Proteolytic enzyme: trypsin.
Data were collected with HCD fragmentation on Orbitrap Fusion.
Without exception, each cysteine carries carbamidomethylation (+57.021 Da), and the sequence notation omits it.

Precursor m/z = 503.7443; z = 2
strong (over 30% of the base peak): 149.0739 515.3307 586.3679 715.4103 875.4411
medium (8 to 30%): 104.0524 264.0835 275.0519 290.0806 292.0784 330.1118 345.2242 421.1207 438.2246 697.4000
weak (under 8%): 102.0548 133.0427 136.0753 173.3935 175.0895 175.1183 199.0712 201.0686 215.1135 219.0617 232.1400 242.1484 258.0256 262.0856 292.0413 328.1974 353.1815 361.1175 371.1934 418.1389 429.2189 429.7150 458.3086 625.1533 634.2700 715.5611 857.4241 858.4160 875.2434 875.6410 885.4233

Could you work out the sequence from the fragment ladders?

The neutral mass is 1005.474 Da for the 2+ precursor at m/z 503.7443.

From a start of water plus a proton (19.018), the y ions read from the C-terminal end:
y1 175.1183: +156.1005 = R
y2 232.1400: +57.0217 = G
y3 345.2242: +113.0842 = L/I
y4 458.3086: +113.0844 = L/I
y5 515.3307: +57.0221 = G
y6 586.3679: +71.0372 = A
y7 715.4103: +129.0424 = E
y8 875.4411: +160.0308 = C(+57.02)
From the last y ion to the whole peptide (MH+): 131.04 = M

b series read N-terminus first; origin at a proton (1.007):
b2 292.0784: +291.0711 = tentatively C(+57.02) + M, order unknown
b3 421.1207: +129.0423 = E

Sequence matched: MCEAGLLGR (theoretical mass 1005.474 Da). The ladders do not distinguish L from I.

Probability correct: 99%
Interpreted peaks: 102.0548 (imm E) | 104.0524 (imm M) | 133.0427 (imm C(cam)) | 175.1183 (y1) | 215.1135 (y2-NH3) | 232.1400 (y2) | 242.1484 (internal AGL) | 262.0856 (internal CE-CO) | 264.0835 (a2) | 290.0806 (internal CE) | 292.0784 (b2) | 328.1974 (y3-NH3) | 345.2242 (y3) | 361.1175 (internal CEA) | 371.1934 (internal EAGL) | 418.1389 (internal CEAG) | 421.1207 (b3) | 429.2189 (y8-H2O++) | 429.7150 (y8-NH3++) | 438.2246 (y8++) | 458.3086 (y4) | 515.3307 (y5) | 586.3679 (y6) | 697.4000 (y7-H2O) | 715.4103 (y7) | 857.4241 (y8-H2O) | 858.4160 (y8-NH3) | 875.4411 (y8)